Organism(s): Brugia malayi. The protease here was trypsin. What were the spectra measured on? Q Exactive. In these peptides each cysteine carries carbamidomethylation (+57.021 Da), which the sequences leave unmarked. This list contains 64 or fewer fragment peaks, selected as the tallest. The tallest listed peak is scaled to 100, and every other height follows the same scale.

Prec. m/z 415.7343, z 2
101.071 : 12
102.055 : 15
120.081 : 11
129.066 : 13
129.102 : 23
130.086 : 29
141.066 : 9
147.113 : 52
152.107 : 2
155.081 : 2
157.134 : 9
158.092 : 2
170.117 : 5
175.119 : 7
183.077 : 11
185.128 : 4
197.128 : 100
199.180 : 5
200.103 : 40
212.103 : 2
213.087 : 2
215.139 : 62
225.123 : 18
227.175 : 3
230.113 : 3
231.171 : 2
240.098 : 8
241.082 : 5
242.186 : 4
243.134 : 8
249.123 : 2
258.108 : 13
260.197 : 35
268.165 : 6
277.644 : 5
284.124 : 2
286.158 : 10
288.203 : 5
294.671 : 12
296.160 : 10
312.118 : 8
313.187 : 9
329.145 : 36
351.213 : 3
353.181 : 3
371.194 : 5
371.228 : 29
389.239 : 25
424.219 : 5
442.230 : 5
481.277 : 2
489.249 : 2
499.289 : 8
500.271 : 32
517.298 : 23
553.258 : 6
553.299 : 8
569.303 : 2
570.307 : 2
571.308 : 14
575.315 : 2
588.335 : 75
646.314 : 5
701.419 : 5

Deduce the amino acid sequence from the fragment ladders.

At charge 2+, a precursor m/z of 415.7343 gives a neutral mass of 829.454 Da.

y ions: C-terminus first, starting mass water plus a proton (19.018):
y1 147.113: +128.095 = K
y2 260.197: +113.084 = L/I
y3 389.239: +129.042 = E
y4 517.298: +128.059 = Q
y5 588.335: +71.037 = A
y6 701.419: +113.084 = L/I
Delta (MH+ - last y): 129.04 = E

b fragments, read from the N-terminus, starting with one proton (1.007):
b2 243.134: +242.127 = maybe E + L/I, or K + N; order not shown
b4 442.230: +199.096 = maybe A + Q; order not shown
Step from the final b ion to the whole peptide (MH+ - H2O): 370.22 = a gap, not read here

For the matched peptide, ELAQEIK, the calculated mass is 829.455 Da. The ladders do not distinguish L from I.

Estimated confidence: 99%
Annotated peaks: 101.071: immonium Q, 102.055: a1, 129.102: y1-H2O, 130.086: y1-NH3, 147.113: y1, 157.134: int LA-CO, 185.128: int LA, 200.103: int AQ, 215.139: a2, 225.123: b2-H2O, 230.113: int QE-CO, 240.098: int QE-H2O, 242.186: y2-H2O, 243.134: b2, 258.108: int QE, 260.197: y2, 286.158: y5-NH3++, 294.671: y5++, 296.160: b3-H2O, 313.187: int LAQ, 329.145: int AQE, 351.213: y6++, 353.181: int QEI-H2O, 371.194: int QEI, 371.228: y3-H2O, 389.239: y3, 424.219: b4-H2O, 442.230: b4, 499.289: y4-H2O, 500.271: y4-NH3, 517.298: y4, 553.258: b5-H2O, 571.308: y5-NH3, 588.335: y5, 701.419: y6